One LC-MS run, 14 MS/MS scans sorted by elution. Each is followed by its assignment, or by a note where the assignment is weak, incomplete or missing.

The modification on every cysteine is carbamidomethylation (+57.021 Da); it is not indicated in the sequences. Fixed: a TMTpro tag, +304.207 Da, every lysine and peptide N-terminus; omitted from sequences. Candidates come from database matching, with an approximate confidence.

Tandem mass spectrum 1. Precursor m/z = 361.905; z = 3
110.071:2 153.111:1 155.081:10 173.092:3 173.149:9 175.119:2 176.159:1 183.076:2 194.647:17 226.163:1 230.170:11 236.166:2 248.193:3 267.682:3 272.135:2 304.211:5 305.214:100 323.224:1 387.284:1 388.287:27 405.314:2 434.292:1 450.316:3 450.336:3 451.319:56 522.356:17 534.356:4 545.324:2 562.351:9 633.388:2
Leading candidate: unidentified

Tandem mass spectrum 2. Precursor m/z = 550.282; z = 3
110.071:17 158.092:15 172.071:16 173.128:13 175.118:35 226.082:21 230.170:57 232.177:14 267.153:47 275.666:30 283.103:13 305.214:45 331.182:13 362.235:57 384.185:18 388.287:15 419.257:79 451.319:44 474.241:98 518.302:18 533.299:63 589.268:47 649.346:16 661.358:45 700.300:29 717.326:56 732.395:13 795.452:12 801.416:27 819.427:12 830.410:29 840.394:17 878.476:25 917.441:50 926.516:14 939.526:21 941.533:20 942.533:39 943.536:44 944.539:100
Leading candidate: TNYSM(ox)AQSTGLR (possible)
Peaks accounted for: 175.12: y1, 533.30: y5, 267.15: y5 2+, 661.36: y6, 331.18: y6 2+, 732.40: y7, 158.09: y1-NH3, 305.21: tag ion

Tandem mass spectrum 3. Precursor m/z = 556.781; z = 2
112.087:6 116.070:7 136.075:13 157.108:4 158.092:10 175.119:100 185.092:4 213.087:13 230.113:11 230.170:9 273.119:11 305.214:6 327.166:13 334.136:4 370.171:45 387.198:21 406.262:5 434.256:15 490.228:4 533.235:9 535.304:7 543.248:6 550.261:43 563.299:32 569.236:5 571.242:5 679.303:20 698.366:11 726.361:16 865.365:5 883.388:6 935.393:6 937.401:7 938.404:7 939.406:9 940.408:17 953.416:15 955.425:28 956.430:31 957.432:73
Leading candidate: unidentified

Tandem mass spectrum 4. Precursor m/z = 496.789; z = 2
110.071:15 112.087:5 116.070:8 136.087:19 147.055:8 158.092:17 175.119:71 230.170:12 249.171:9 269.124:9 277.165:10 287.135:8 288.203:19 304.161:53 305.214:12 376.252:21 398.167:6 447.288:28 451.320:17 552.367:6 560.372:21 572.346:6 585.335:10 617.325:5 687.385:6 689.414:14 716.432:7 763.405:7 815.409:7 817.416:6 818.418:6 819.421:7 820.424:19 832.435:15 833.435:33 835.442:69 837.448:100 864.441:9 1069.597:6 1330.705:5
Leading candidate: AALQAQS (unlikely)
Peaks accounted for: 617.33: y6, 376.25: b1, 447.29: b2, 560.37: b3, 287.14: y3-H2O, 305.21: tag ion

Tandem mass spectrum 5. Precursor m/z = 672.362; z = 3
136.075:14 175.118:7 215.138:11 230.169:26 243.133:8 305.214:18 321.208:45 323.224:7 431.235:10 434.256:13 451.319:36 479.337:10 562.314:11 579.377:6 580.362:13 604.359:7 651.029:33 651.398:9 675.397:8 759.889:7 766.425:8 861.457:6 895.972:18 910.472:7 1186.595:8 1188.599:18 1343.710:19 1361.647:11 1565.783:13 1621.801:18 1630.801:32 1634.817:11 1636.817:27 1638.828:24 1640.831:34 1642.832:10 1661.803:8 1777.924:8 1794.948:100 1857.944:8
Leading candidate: EQLM(ox)REEAEQK (likely)
Peaks accounted for: 451.32: y1, 579.38: y2, 434.26: b1, 562.31: b2, 675.40: b3, 651.03: p-CH4SO 3+, 305.21: tag ion

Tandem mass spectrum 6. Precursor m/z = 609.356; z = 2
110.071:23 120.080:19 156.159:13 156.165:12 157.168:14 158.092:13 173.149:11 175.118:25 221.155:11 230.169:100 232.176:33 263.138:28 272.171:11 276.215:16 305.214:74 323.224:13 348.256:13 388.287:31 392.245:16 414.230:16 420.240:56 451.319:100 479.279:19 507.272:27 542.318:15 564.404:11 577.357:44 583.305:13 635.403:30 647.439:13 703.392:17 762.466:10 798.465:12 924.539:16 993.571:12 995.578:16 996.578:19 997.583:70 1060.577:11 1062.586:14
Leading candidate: unknown

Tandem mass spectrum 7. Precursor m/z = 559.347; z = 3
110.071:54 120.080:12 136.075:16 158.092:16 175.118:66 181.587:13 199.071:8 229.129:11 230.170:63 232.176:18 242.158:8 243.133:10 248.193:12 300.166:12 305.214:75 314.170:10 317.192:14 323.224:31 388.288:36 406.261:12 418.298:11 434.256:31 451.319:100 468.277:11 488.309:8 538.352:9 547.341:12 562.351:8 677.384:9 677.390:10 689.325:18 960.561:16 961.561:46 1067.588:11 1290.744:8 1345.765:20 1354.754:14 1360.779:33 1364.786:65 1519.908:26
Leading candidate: no peptide assigned

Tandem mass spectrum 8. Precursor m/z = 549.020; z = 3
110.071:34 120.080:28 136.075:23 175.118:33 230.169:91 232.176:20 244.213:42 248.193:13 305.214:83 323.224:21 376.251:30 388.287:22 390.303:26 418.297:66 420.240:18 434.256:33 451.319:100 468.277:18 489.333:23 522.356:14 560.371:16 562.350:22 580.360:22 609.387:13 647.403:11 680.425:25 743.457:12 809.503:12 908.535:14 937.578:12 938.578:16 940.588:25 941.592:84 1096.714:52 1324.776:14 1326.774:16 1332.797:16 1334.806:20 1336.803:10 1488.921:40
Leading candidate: KLDSAAK (likely)
Peaks accounted for: 451.32: y1, 522.36: y2, 680.43: y4, 908.54: y6, 562.35: b5 2+, 305.21: tag ion

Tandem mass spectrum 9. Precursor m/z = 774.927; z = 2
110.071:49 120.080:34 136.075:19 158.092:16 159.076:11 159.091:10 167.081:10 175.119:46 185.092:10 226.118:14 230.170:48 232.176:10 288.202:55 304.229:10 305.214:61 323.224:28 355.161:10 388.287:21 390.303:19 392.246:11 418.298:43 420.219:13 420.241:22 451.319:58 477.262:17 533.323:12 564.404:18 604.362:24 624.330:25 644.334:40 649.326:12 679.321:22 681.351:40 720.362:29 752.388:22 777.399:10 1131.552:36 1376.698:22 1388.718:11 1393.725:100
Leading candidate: not identified

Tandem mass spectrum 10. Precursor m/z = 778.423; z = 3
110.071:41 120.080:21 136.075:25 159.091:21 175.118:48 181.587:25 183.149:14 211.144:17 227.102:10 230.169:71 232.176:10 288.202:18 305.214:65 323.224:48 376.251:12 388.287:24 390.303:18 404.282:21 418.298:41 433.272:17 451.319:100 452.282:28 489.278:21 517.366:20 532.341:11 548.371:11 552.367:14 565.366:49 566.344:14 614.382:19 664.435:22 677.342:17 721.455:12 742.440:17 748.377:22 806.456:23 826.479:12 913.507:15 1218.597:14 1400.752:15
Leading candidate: QEDAPMIEPLVPEEK (likely)
Peaks accounted for: 451.32: y1, 806.46: y4, 433.27: b1, 677.34: b3, 748.38: b4, 1218.60: b8, 305.21: tag ion

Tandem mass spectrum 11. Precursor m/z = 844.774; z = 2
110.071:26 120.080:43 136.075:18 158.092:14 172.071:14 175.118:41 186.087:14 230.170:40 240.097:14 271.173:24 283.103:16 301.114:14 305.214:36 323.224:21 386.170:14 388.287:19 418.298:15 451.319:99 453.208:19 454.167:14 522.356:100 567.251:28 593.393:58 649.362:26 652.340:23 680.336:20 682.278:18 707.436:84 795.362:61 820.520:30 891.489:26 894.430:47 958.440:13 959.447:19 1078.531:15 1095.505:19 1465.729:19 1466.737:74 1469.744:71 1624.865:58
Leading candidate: unknown

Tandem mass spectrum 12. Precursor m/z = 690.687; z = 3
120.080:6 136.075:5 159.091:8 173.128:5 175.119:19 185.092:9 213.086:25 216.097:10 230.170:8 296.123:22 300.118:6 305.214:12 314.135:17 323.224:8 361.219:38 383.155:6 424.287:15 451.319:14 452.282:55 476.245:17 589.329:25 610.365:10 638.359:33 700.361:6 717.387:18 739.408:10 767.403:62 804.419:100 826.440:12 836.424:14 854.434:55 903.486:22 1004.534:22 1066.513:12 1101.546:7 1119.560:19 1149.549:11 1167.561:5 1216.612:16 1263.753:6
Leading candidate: FWESPDTVSQLDSVR (confident)
Modified residues: only the fixed ones; Calculated monoisotopic mass: 2069.0390 Da; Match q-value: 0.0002
Peaks accounted for: 175.12: y1, 361.22: y3, 476.25: y4, 589.33: y5, 717.39: y6, 804.42: y7, 903.49: y8, 1004.53: y9, 1119.56: y10, 1216.61: y11, 452.28: b1, 638.36: b2, 767.40: b3, 854.43: b4, 1066.51: b6, 1167.56: b7, 700.36: y6-NH3, 1101.55: y10-H2O, 836.42: b4-H2O, 1149.55: b7-H2O, 424.29: a1, 610.37: a2, 739.41: a3, 826.44: a4, 185.09: internal SP, 213.09: internal PD, 216.10: internal SQ, 296.12: internal ESP-H2O, 300.12: internal SPD, 314.14: internal ESP, 120.08: Imm-F, 159.09: Imm-W, 305.21: tag ion

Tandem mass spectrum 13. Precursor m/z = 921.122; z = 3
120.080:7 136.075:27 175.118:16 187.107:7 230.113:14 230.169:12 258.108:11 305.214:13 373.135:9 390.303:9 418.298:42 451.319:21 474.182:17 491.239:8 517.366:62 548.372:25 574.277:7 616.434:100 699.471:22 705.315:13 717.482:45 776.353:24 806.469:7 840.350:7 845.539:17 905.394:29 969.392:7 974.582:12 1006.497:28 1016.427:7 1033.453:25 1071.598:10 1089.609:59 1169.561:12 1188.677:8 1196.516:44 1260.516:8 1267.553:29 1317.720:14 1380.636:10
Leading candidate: LVVTQEDVELAYQEAMM(ox)NMAR (possible) or LVVTQEDVELAYQEAM(ox)MNMAR (possible)
Same sequence; the site is what is uncertain.
Peaks accounted for (best match): 175.12: y1, 491.24: y4, 840.35: y7, 969.39: y8, 1260.52: y10, 418.30: b1, 517.37: b2, 616.43: b3, 717.48: b4, 845.54: b5, 974.58: b6, 1089.61: b7, 1188.68: b8, 1317.72: b9, 574.28: y5-CH4SO, 705.32: y6-CH4SO, 776.35: y7-CH4SO, 905.39: y8-CH4SO, 1033.45: y9-CH4SO, 1196.52: y10-CH4SO, 1267.55: y11-CH4SO, 1380.64: y12-CH4SO, 699.47: b4-H2O, 1071.60: b7-H2O, 390.30: a1, 230.11: internal TQ, 258.11: internal QE, 373.14: internal QED, 474.18: internal TQED, 136.08: Imm-Y, 305.21: tag ion

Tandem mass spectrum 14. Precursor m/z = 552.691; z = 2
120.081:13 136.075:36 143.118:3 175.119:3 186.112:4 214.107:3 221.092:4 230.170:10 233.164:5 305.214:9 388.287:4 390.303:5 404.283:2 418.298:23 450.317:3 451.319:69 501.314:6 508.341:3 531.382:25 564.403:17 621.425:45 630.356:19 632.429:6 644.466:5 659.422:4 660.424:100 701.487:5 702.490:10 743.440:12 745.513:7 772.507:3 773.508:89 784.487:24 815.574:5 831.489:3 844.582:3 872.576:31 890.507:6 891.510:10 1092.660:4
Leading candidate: unidentified
Part of the spectrum fits: LLELVYGIK, 3+, precursor 552.69. Ions: 451.32: y1, 531.38: b2, 564.40: y2, 621.43: y3, 660.42: b3, 773.51: b4, 784.49: y4, 872.58: b5, 1092.66: b7

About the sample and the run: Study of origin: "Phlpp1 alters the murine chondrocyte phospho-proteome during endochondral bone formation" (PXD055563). This one is from Mus musculus. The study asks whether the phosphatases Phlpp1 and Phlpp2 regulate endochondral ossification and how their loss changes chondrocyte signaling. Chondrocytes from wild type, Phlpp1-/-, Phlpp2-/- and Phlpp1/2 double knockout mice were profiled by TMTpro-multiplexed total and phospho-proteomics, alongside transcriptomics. Recorded for this sample: material: chondrocytes; extract: total protein (unenriched); fraction: 03. Protease for the digest: trypsin. Which instrument? Orbitrap Fusion Lumos.